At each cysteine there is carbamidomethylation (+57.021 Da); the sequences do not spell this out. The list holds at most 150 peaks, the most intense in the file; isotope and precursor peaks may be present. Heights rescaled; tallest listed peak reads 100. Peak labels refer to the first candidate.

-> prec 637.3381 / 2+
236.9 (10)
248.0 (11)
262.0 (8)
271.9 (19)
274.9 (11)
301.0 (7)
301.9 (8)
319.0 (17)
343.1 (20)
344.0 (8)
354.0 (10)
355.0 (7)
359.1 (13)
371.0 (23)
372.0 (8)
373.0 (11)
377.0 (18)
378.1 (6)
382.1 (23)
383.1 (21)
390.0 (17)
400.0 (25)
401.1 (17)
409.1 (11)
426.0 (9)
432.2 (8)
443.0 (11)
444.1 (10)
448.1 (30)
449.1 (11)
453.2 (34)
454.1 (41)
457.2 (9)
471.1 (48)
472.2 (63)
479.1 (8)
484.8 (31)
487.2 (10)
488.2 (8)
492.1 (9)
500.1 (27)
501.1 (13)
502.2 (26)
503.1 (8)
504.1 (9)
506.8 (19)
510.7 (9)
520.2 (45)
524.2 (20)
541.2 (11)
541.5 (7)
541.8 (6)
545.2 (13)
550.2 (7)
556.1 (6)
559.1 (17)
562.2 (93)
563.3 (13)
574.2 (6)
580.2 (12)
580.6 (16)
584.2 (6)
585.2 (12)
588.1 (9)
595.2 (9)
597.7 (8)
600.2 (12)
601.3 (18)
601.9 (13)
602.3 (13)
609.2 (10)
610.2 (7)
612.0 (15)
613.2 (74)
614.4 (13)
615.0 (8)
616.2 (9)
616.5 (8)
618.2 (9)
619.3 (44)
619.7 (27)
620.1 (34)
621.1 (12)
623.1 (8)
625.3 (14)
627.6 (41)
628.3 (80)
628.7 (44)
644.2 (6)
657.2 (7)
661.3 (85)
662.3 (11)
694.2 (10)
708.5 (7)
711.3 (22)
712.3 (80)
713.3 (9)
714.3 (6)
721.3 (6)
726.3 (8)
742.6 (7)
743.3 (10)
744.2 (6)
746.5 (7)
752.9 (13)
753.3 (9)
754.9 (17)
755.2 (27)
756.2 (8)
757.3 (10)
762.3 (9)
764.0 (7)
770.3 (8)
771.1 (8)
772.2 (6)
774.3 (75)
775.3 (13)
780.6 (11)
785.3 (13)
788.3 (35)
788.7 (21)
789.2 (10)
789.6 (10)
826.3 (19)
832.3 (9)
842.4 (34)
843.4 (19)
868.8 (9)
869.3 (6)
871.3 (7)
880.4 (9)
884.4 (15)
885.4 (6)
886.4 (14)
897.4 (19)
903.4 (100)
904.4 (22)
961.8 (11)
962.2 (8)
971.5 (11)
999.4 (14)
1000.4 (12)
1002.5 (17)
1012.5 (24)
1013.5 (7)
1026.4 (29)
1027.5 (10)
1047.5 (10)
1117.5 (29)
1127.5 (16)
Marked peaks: 248.0 [y2 +TK], 377.0 [y3 +E], 448.1 [y4 +A], 562.2 [y5 +N], 661.3 [y6 +V], 774.3 [y7 +L], 903.4 [y8 +E], 1002.5 [y9 +V], 1117.5 [y10 +D], 500.1 [b5], 613.2 [b6 +L], 712.3 [b7 +V], 826.3 [b8 +N], 897.4 [b9 +A], 1026.4 [b10 +E], 1127.5 [b11 +T], 545.2 [y5-NH3], 644.2 [y6-NH3], 757.3 [y7-NH3], 886.4 [y8-NH3], 595.2 [b6-H2O], 880.4 [b9-NH3], 343.1 [a4], 472.2 [a5], 628.3 [parent-H2O++], 378.1 [y3 isotope], 449.1 [y4 isotope], 563.3 [y5 isotope], 614.4 [b6 isotope], 662.3 [y6 isotope], 713.3 [b7 isotope], 775.3 [y7 isotope], 904.4 [y8 isotope], 1027.5 [b10 isotope]
Top candidate: GVDVELVNAETK 90%
Share of listed intensity explained: 39%; Backbone bonds with an ion: 10 of 11; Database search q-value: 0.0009; Peptide ends: one end was not made by the enzyme

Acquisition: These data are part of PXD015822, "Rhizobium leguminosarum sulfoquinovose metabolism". Sampled organism(s): Rhizobium cf. leguminosarum. Proteins were proteolysed with trypsin. MS2 spectra: CID, acquired on LTQ Orbitrap Elite. Expect fragment mass errors of up to 0.5 m/z.